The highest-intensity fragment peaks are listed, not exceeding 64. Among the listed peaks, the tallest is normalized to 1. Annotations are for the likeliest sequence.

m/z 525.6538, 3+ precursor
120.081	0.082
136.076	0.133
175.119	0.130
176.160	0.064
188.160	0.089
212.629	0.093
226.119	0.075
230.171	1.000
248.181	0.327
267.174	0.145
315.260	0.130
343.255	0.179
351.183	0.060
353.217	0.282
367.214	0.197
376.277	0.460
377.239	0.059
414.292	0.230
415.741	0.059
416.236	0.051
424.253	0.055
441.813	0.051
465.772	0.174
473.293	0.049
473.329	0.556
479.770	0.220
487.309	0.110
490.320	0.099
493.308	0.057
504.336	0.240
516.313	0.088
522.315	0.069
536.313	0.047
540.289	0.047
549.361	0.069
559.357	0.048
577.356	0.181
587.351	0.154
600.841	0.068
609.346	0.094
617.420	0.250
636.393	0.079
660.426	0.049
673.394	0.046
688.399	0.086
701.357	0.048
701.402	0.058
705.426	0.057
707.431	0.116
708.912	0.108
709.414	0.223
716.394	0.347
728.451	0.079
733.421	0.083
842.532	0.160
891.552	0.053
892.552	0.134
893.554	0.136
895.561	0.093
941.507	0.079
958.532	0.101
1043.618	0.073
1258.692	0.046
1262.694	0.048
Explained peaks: [(376.277, "y1 +K(tmt)"), (504.336, "y2 +Q"), (617.420, "y3 +L"), (842.532, "y5 +PQ"), (377.239, "b1 +(tmt)-F"), (267.174, "b2++ +R"), (733.421, "b4 +AE"), (367.214, "b4++"), (415.741, "b5++ +P"), (958.532, "b6 +Q"), (479.770, "b6++"), (536.313, "b7++ +L"), (487.309, "y2-NH3"), (728.451, "y4-NH3"), (516.313, "b2-NH3"), (587.351, "b3-NH3"), (716.394, "b4-NH3"), (941.507, "b6-NH3"), (705.426, "a4"), (120.081, "immonium F"), (230.171, "cleaved tag")]
Sequence: (tmt)-FRAEPQLQK(tmt) (99%)
PTMs: a TMT 6/10/11-plex tag on the N-terminus and a TMT 6/10/11-plex tag on K9 | Calculated mass: 1573.9346 Da | Precursor error: +3.1 ppm | Explained intensity: 45% | Bond coverage: 7 of 8 | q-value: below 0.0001 | Source protein: Beta-hexosaminidase subunit beta (Hexb, P20060) | Neutral mass: 1573.940 Da | Residues the ladder does not order: A3-E4

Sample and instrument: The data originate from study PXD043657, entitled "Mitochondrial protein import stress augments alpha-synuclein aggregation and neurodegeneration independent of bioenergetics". Taxon: Mus musculus. Protein cleavage by trypsin. The peptides were measured on Orbitrap Fusion Lumos.